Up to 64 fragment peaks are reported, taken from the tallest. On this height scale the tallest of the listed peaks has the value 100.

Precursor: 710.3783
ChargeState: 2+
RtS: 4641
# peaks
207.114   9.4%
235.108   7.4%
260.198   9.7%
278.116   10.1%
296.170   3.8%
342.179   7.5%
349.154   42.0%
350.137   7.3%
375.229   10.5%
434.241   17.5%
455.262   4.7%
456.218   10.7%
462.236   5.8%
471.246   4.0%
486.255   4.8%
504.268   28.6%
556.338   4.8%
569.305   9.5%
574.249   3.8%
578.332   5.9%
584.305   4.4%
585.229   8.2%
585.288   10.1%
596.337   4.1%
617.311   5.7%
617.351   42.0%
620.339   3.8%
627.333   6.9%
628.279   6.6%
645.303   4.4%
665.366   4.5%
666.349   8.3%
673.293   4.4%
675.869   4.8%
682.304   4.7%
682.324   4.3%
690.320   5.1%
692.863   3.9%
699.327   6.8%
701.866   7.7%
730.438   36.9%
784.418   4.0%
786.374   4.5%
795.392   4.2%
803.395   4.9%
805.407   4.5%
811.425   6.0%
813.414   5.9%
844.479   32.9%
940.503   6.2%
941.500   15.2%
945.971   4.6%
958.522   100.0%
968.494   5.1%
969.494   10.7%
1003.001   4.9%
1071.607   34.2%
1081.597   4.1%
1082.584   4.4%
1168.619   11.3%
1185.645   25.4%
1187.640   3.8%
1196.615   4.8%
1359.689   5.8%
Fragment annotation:
y2: 260.198
y3: 375.229
y4: 504.268
y5: 617.351
y6: 730.438
y7: 844.479
y8: 958.522
y9: 1071.607
y10: 1185.645
b2: 235.108
b3: 349.154
b4: 462.236
b6: 690.320
b7: 803.395
y4-H2O: 486.255
y8-H2O: 940.503
y8-NH3: 941.500
y8-NH3 2+: 471.246
y10-NH3: 1168.619
y11-NH3 2+: 666.349
b6-NH3: 673.293
b7-NH3: 786.374
a2: 207.114
a4: 434.241
p-NH3 2+: 701.866
internal-YN: 278.116
internal-NIN: 342.179
internal-INNL: 455.262
internal-NINN: 456.218
Putative peptide: AYNINNLLEDLK (99%)
Mods: none | Formula: C63H102N16O21 | Mass error: +1.1 ppm | Bond coverage: 9 of 11 | Neutral mass: 1418.742 Da | Order not fixed by the main ion series: A1-Y2, L11-K12

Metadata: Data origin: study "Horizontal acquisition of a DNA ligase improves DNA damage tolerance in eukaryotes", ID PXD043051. Source organism: Adineta vaga. Cleaved with trypsin. The measurements were made on timsTOF Pro.